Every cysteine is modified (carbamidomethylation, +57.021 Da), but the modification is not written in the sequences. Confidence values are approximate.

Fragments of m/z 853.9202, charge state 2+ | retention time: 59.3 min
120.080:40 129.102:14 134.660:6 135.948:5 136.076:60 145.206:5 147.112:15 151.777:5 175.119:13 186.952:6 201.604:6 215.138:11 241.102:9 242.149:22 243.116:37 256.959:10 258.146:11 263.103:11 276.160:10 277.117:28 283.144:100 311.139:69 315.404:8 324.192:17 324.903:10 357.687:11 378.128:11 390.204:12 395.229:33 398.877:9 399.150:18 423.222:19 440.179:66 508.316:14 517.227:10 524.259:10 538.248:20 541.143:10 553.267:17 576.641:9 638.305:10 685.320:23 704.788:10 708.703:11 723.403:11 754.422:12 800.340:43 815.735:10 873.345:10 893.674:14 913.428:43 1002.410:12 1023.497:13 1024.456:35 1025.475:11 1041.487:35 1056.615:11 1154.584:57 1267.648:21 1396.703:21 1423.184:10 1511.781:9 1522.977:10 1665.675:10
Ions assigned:
m/z 147.112: y1 +K
m/z 276.160: y2 +E
m/z 423.222: y3 +F
m/z 538.248: y4 +D
m/z 685.320: y5 +F
m/z 800.340: y6 +D
m/z 913.428: y7 +L
m/z 1041.487: y8 +Q
m/z 1154.584: y9 +L
m/z 1267.648: y10 +L
m/z 1396.703: y11 +E
m/z 311.139: b2 +YF
m/z 440.179: b3 +E
m/z 553.267: b4 +L
m/z 129.102: y1-H2O
m/z 258.146: y2-H2O
m/z 1023.497: y8-H2O
m/z 1024.456: y8-NH3
m/z 283.144: a2
m/z 242.149: internal LQ
m/z 263.103: internal DF
m/z 277.117: internal FE
m/z 378.128: internal DFD
m/z 390.204: internal FEL
m/z 120.080: Imm-F
m/z 136.076: Imm-Y
Interpretation: YFELLQLDFDFEK
Probability: 99%
Alternatives: none found
Formula: C83H115N15O24; Mass error: +1.1 ppm; Cleavages seen: 11 of 12; Precursor neutral mass: 1705.826 Da; Order not shown by the fragments: Y1-F2

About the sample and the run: Conditions of this sample: run type: standard. Peptides were fragmented with HCD. Source: synthetic peptides.